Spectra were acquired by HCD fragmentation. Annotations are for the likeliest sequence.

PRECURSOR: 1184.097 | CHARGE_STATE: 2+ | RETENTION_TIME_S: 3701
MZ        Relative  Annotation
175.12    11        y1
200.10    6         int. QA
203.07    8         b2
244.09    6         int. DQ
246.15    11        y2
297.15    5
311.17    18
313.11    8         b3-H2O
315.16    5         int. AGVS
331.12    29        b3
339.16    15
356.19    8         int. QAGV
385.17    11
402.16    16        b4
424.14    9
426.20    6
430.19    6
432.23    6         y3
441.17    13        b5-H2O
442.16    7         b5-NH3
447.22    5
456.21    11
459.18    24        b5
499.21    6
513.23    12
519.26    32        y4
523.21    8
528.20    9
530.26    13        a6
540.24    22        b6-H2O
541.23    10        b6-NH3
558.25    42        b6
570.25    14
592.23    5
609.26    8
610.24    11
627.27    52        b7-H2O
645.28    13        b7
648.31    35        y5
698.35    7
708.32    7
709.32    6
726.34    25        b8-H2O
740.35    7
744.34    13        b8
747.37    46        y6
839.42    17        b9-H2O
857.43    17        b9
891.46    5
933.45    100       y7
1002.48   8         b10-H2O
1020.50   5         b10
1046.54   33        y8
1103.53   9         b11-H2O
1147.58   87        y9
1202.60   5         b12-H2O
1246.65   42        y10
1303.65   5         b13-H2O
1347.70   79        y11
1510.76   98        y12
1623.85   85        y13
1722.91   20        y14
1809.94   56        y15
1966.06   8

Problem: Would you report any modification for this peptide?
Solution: The answer is no.

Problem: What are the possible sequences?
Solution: SDQAGVSVLYTVTLWVESWAR (confident)

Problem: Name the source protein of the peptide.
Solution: Interleukin-12 receptor subunit beta-1 (IL12RB1, P42701), residues 100 to 120.